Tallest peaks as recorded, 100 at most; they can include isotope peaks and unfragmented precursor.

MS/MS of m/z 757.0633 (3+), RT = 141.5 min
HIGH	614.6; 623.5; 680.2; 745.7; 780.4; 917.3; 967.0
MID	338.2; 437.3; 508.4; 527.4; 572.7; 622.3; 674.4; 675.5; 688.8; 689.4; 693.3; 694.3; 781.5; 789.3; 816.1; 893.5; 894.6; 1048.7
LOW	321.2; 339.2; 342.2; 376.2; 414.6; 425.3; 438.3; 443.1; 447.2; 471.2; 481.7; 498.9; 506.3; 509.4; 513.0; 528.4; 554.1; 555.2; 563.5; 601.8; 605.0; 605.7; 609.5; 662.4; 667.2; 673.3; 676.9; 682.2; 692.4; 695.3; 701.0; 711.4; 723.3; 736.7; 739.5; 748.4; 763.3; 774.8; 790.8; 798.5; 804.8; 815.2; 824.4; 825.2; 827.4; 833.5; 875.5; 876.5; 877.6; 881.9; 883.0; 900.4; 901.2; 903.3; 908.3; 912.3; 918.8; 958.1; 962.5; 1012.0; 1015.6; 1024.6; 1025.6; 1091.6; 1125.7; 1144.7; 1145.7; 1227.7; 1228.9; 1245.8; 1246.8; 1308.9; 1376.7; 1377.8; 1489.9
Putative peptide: [TMT6plex]-ALLFPEDETMLSANAVYR
Estimated confidence: firm
Runners-up: none found
PTMs: a TMT 6/10/11-plex tag on the N-terminus
Elemental formula: C99[13C]4H162N23[15N]O31S
Monoisotopic mass: 2268.1663 Da
Precursor error: +0.8 ppm
Matched intensity: 78%
Cleavages seen: 11 of 17
From protein: Narbonolide/10-deoxymethynolide synthase PikA1 (PAPYR_8948, A0ABQ8U9J5)
Protein's organism: Paratrimastix pyriformis
Measured neutral mass: 2268.168 Da
Cleavage: one end was not made by the enzyme
Residues the ladder does not order: A1-L3, P5-D7, N14-A15, Y17-R18
Peak assignments:
ion	m/z
y2	338.2
y3	437.3
y5	622.3
y6	693.3
y7	780.4
y8	893.5
y9	1024.6
y9^2	513.0
y10	1125.7
y10^2	563.5
y14^2	798.5
b3	527.4
b4	674.4
b7	1015.6
b8	1144.7
b8^2	572.7
b9	1245.8
b9^2	623.5
b10	1376.7
b10^2	688.8
b11	1489.9
b11^2	745.7
b12^2	789.3
b13^2	824.4
b15^2	917.3
b16^2	967.0
y2-NH3	321.2
y7-NH3	763.3
y8-H2O	875.5
y8-NH3	876.5
b9-H2O	1227.7
b9-H2O^2	614.6
b10-H2O^2	680.2
b11-H2O^2	736.7
y4 or b7^2	508.4
y3 iso1	438.3
b3 iso1	528.4
b4 iso1	675.5
y6 iso1	694.3
y7 iso1	781.5
y8-NH3 iso1	877.6
y8 iso1	894.6
y9 iso1	1025.6
b8 iso1	1145.7
b10 iso1	1377.8

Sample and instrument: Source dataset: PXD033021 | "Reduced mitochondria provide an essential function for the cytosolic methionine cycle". organism=Paratrimastix pyriformis. The sample: material: cells; tmt channels: differential centrifugation subcellular fractions (LOPIT). Peptides were produced with trypsin as the protease. Acquisition: CID on Orbitrap Fusion. Low-resolution MS/MS; allow 0.5 m/z on fragment masses.